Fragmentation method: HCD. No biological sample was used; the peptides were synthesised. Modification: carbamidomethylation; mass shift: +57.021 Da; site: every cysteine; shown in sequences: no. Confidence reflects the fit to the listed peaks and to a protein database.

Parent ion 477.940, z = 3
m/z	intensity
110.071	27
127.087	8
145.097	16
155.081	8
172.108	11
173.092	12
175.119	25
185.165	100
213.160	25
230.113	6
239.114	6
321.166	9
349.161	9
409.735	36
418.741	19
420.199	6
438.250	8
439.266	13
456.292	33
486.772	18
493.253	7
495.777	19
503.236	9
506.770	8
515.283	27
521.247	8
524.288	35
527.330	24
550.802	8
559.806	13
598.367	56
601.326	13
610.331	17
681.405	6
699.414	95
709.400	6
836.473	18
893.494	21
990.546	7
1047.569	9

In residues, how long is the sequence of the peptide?
Length: 15 residues.

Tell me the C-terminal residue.
Arginine, i.e. R.

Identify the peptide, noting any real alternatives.
LVTAGPGHTAAPALR - 99%

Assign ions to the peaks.
y1 175.119, y4 456.292, y5 527.330, y6 598.367, y7 699.414, y8 836.473, y8^2 418.741, y9 893.494, y10 990.546, y10^2 495.777, y11 1047.569, y11^2 524.288, y12^2 559.806, y13^2 610.331, b2 213.160, y4-17 439.266, y7-18 681.405, y8-18^2 409.735, y9-18^2 438.250, y10-18^2 486.772, y11-18^2 515.283, y12-18^2 550.802, y13-18^2 601.326, a2 185.165, int. GP-28 127.087, int. TA-28 145.097, int. GP 155.081, int. TA 173.092, int. TAG 230.113, int. HT 239.114, int. GPGH 349.161, imm(H) 110.071

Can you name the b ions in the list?
b2.

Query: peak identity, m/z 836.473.
Peak at m/z 836.473, assigned y8: the last 8 residues (HTAAPALR), charge 1+.

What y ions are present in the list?
y1, y4, y5, y6, y7, y8, y9, y10, y11, y12 and y13.